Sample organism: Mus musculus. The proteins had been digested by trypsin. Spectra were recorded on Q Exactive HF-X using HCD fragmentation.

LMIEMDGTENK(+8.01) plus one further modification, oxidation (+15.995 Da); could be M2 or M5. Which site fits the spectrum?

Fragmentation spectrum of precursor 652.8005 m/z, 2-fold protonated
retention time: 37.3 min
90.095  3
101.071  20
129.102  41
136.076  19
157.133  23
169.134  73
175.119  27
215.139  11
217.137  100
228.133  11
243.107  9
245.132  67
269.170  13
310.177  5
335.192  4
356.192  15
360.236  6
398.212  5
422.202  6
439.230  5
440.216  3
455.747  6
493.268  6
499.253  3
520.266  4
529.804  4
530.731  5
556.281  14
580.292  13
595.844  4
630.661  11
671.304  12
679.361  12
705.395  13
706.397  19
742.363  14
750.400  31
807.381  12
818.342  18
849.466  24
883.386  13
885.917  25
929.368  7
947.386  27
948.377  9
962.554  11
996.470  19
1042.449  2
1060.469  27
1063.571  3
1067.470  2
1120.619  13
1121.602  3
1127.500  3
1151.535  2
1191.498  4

The modified site is M5, giving LMIEM(+15.99)DGTENK(+8.01). M5 fits b2 at 245.132, y8 at 947.386 and y9 at 1060.469; the alternative, M2, fails to.

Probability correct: 99%
Annotated peaks:
| m/z | ion |
|---|---|
| 217.14 | a2 |
| 245.13 | b2 |
| 269.17 | y2 |
| 398.21 | y3 |
| 499.25 | y4 |
| 530.73 | y9^2 |
| 556.28 | y5 |
| 671.30 | y6 |
| 818.34 | y7 |
| 883.39 | y8-CH4SO |
| 929.37 | y8-H2O |
| 947.39 | y8 |
| 996.47 | y9-CH4SO |
| 1042.45 | y9-H2O |
| 1060.47 | y9 |
| 1191.50 | y10 |